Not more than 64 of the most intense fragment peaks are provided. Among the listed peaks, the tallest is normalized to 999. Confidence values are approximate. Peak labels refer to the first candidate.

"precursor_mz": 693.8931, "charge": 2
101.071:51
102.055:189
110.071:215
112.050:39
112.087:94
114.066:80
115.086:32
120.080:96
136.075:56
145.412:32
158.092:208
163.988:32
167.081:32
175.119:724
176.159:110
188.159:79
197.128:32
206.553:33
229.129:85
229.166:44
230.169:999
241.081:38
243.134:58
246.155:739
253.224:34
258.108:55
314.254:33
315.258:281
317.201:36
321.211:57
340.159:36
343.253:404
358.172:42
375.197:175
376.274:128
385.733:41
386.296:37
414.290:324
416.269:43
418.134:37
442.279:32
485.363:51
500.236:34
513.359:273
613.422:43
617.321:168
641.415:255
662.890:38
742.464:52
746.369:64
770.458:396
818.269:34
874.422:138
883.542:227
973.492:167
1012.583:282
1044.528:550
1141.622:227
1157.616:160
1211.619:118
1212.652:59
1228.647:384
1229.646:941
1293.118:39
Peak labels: y1 +R = 175.119, y2 +A = 246.155, y3 +E = 375.197, y5 +LE = 617.321, y6 +E = 746.369, y7 +Q = 874.422, y8 +V = 973.492, y9 +A = 1044.528, b1 +(+229.16)-I = 343.253, b2 +A = 414.290, b3 +V = 513.359, b4 +Q = 641.415, b5 +E = 770.458, b6 +L = 883.542, b7 +E = 1012.583, b8 +E = 1141.622, b9 +A = 1212.652, y1-NH3 = 158.092, y2-NH3 = 229.129, y3-NH3 = 358.172, a1 = 315.258, a2 = 386.296, a3 = 485.363, a4 = 613.422, a5 = 742.464, int(EL) = 243.134, int(QE) = 258.108, int(QELE) = 500.236, Q immonium = 101.071, E immonium = 102.055, R-NH3 immonium = 112.087, whole tag = 230.169
Likeliest peptide: (+229.16)-IAVQELEEAR, confident, 99%
Modified residues: a TMT 6/10/11-plex tag on the N-terminus
Calculated mass: 1385.7717 Da
Mass error: -0.1 ppm
Intensity explained: 70%
Cleavages seen: 9 of 9
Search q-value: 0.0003
Observed mass: 1385.772 Da
Order not shown by the fragments: none

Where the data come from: The sample under study is from Nematostella vectensis. The sample: material: decellularized mesoglea (extracellular matrix). Proteolysis: trypsin. Recorded on Q Exactive.